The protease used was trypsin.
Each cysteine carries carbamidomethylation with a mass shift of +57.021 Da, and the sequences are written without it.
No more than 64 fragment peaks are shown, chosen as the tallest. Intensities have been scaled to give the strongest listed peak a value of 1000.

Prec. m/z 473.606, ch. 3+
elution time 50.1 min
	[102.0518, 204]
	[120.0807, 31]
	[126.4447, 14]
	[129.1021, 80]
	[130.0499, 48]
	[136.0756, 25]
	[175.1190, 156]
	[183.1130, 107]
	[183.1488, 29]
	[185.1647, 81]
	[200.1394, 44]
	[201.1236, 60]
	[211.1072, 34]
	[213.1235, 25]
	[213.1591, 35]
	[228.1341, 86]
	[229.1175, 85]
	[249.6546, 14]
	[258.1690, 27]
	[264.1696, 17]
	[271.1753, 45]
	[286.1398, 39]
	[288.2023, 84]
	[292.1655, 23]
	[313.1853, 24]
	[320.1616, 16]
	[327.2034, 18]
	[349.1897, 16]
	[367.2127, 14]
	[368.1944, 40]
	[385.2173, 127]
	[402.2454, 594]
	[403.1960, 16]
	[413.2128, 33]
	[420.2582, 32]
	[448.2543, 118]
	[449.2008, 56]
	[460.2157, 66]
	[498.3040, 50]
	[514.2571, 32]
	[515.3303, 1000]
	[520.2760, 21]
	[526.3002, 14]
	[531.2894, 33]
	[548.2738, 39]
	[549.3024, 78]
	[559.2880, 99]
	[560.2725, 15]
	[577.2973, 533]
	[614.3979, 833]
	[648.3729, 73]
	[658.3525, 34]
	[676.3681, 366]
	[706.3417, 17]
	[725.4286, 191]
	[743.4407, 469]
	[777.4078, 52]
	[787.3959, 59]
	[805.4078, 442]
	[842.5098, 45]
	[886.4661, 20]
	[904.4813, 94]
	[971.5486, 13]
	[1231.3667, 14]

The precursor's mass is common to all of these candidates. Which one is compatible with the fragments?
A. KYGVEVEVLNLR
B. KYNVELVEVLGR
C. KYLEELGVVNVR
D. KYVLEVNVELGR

A: KYGVEVEVLNLR. Counting the matched b and y ions gives 16 for A, 2 for B, 2 for C and 2 for D.

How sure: 0.99
Labelled peaks: 136.08 = Y immonium, 175.12 = y1, 185.16 = int(VL-CO), 200.14 = int(LN-CO), 201.12 = int(VE-CO), 211.11 = int(VE-H2O), 213.16 = int(VL), 228.13 = int(LN), 229.12 = int(VE), 249.65 = y4-NH3++, 258.17 = y4++, 264.17 = a2, 271.18 = y2-NH3, 286.14 = int(GVE), 288.20 = y2, 292.17 = b2, 320.16 = int(YGV), 327.20 = int(VLN), 349.19 = b3, 385.22 = y3-NH3, 402.25 = y3, 420.26 = a4, 448.25 = b4, 449.20 = int(YGVE), 498.30 = y4-NH3, 515.33 = y4, 549.30 = a5, 559.29 = b5-H2O, 560.27 = b5-NH3, 577.30 = b5, 614.40 = y5, 648.37 = a6, 658.35 = b6-H2O, 676.37 = b6, 725.43 = y6-H2O, 743.44 = y6, 787.40 = b7-H2O, 805.41 = b7, 842.51 = y7, 886.47 = b8-H2O, 904.48 = b8, 971.55 = y8